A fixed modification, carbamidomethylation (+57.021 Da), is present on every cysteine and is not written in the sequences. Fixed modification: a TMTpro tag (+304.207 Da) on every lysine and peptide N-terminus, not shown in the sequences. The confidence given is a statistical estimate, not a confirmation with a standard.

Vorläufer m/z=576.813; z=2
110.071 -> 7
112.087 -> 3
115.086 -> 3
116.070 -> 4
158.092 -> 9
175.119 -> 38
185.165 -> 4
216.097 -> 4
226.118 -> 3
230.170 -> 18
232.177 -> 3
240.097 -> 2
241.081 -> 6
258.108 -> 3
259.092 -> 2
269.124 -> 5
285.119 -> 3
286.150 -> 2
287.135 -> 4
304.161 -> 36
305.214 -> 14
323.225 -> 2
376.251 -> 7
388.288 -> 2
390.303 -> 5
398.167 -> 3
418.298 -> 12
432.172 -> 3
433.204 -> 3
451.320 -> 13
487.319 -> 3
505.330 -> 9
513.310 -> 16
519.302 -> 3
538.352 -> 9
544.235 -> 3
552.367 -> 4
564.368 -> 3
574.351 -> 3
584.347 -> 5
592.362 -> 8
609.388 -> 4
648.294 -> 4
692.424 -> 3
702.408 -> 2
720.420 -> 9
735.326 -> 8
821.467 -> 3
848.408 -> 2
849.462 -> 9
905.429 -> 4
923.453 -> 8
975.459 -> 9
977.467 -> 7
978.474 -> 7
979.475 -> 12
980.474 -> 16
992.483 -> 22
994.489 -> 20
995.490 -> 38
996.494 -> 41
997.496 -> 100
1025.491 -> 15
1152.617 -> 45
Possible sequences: {"LSSQEER": "very high"}
PTMs: only the fixed ones; Explained intensity: 36%; Bond coverage: 6 of 6; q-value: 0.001; Species: Mus musculus
Fragment assignments:
y1+ 175.12
y2+ 304.16
y3+ 433.20
y5+ 648.29
y6+ 735.33
b1+ 418.30
b2+ 505.33
b3+ 592.36
b4+ 720.42
b5+ 849.46
y1-NH3+ 158.09
y2-H2O+ 286.15
y2-NH3+ 287.14
y4-NH3+ 544.24
b2-H2O+ 487.32
b3-H2O+ 574.35
b4-H2O+ 702.41
a1+ 390.30
a3+ 564.37
a4+ 692.42
a5+ 821.47
parent+ 1152.62
internal-SSQE 432.17
imm R-NH3 112.09
intact tag 305.21

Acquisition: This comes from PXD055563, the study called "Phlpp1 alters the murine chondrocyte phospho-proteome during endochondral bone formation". The biological source of the sample is Mus musculus. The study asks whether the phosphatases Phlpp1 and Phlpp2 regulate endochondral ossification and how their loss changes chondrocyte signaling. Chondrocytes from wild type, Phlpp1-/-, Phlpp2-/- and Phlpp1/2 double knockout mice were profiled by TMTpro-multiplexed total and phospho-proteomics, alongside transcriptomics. Sample details: material: chondrocytes; extract: total protein (unenriched); fraction: 06. The protein sample was treated with trypsin for digestion. MS used: Orbitrap Fusion Lumos.